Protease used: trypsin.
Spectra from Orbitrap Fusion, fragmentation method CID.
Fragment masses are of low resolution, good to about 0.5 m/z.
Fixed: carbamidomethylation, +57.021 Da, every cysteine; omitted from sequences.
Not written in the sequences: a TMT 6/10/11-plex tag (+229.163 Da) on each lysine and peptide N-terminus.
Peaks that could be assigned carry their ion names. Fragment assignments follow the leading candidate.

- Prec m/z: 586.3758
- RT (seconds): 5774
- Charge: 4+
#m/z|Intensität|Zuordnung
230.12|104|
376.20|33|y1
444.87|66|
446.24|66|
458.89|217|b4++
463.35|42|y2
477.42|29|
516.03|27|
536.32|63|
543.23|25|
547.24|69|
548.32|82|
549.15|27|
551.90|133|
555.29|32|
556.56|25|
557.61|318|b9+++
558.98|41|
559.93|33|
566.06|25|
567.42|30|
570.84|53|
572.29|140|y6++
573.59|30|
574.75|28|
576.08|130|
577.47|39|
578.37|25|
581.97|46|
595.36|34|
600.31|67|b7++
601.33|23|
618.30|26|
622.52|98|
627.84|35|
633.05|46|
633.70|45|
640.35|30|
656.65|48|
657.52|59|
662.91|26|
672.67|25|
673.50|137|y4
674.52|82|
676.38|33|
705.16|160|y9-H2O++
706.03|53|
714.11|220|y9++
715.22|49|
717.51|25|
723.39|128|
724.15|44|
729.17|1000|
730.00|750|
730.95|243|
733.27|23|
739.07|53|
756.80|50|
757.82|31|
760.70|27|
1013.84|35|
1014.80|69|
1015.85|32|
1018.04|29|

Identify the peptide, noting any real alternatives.
  SELKPGELKPLSK (near certain, 99%)